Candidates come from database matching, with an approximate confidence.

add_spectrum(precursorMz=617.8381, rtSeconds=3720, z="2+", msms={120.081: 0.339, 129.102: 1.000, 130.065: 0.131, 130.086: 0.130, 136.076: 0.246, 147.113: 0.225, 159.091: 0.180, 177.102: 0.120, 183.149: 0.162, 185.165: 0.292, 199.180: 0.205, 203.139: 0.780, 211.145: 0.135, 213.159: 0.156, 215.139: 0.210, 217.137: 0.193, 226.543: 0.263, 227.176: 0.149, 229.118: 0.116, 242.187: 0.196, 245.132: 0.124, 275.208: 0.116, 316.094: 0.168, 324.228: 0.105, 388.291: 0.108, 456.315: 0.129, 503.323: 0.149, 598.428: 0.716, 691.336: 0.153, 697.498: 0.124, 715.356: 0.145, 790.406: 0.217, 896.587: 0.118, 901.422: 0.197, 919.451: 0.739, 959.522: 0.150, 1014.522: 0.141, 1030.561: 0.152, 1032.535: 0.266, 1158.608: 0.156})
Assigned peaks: 203.139 = y2 +LA; 691.336 = b6; 790.406 = b7 +V; 919.451 = b8 +E; 1032.535 = b9 +I; 1014.522 = b9-H2O; 177.102 = a2; 120.081 = imm. F
Putative peptide: GFKQETVEILA, confident
Modifications: none; Molecular formula: C56H91N13O18; Backbone bonds with an ion: 4 of 10; From protein: Ornithine carbamoyltransferase (argF, H9UC34); Protein positions: 109-119; Protein's organism: Fervidobacterium pennivorans; Observed mass: 1233.662 Da; Peptide ends: one end was not made by the enzyme

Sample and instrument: organism=Fervidobacterium pennivorans DSM 9078. Sample details: strain: DSM 9078; genome: CP003260. The sample was digested using trypsin. The spectra were recorded on Orbitrap Exploris 480.